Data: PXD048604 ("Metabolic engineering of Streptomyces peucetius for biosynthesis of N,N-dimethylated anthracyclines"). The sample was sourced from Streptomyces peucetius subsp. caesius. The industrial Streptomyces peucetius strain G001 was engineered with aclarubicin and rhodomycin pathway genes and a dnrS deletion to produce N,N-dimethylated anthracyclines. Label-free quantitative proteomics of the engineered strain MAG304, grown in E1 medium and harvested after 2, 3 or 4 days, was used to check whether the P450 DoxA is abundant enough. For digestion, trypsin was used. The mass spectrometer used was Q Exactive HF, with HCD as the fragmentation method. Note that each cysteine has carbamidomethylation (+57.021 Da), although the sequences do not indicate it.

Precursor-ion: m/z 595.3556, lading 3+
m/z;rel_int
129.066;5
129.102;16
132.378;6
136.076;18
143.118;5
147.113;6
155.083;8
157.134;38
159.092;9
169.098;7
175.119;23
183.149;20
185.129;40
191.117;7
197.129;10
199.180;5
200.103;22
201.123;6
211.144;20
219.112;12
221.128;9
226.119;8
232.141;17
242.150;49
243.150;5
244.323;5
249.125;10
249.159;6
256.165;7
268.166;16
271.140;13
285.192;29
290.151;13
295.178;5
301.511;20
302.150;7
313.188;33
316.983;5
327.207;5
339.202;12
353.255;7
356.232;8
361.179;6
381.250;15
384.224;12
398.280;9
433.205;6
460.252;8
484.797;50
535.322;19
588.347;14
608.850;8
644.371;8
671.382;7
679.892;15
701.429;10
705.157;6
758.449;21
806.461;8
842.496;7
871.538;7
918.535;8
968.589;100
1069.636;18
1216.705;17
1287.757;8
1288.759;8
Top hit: LAGALAAFTPLGLKVEGR
Posterior probability: 99%
Other contenders: none
Elemental formula: C82H138N22O22; Theoretical neutral mass: 1783.0356 Da; Precursor error: +5.2 ppm; Matched intensity: 72%; Backbone bonds with an ion: 16 of 17; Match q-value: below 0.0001; Residues the ladder does not order: L1-A2
Peaks accounted for: 129.066: internal AG, 157.134: a2+, 175.119: y1+, 183.149: internal PL-CO, 185.129: b2+, 191.117: internal AF-CO, 200.103: internal AGA, 211.144: internal PL, 219.112: internal AF, 221.128: internal FT-CO, 232.141: y2+, 242.150: b3+, 249.125: internal FT, 256.165: internal ALA, 268.166: internal PLG, 285.192: a4+, 290.151: internal AAF, 295.178: b4-H2O+, 313.188: b4+, 361.179: y3+, 381.250: internal PLGL, 460.252: y4+, 484.797: y9++, 535.322: y10++, 588.347: y5+, 608.850: y11++, 644.371: y12++, 671.382: y13-NH3++, 679.892: y13++, 701.429: y6+, 758.449: y7+, 871.538: y8+, 968.589: y9+, 1069.636: y10+, 1216.705: y11+